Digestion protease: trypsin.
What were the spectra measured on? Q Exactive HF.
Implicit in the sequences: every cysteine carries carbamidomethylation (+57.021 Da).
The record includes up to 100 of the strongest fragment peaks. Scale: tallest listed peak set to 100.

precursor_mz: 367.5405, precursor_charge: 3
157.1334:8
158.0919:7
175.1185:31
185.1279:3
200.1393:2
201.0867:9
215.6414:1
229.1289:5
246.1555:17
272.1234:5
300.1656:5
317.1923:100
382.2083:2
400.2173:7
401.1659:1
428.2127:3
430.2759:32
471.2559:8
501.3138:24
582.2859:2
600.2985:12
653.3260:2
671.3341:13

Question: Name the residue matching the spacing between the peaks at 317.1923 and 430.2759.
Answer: The residue matching the gap of 113.0836 is leucine or isoleucine (L/I), residue mass 113.0841.

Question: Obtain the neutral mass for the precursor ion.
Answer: Taking the proton mass 1.00728 off the m/z and then multiplying by 3 gives 1099.600 Da.

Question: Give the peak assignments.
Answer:
mz,ion
157.1334,internal AI-CO
158.0919,y1-NH3
175.1185,y1
185.1279,internal AI
200.1393,b2
201.0867,internal AE
215.6414,y4(2+)
229.1289,y2-NH3
246.1555,y2
272.1234,internal AEA
300.1656,y3-NH3
317.1923,y3
382.2083,b4-H2O
400.2173,b4
401.1659,internal AEAE
430.2759,y4
471.2559,b5
501.3138,y5
582.2859,b6-H2O
600.2985,b6
653.3260,b7-H2O
671.3341,b7

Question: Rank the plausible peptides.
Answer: AKAEAEAIAAR [99%]